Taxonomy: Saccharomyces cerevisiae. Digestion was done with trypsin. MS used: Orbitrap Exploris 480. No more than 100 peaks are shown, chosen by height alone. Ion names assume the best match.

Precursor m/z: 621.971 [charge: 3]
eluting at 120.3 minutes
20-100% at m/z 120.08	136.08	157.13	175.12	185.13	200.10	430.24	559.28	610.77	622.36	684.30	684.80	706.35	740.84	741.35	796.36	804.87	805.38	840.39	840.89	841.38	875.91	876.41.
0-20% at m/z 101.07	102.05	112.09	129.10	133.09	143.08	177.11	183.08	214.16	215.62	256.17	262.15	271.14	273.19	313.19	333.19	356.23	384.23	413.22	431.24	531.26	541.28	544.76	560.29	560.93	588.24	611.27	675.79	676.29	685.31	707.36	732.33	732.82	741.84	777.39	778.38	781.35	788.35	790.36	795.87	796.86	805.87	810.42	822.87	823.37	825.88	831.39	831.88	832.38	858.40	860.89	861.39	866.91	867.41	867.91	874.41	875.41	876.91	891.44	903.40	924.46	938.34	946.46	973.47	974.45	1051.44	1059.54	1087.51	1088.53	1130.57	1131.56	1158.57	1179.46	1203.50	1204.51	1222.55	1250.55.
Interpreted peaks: no assignments
Possible sequences: none found
Observed mass: 1862.891 Da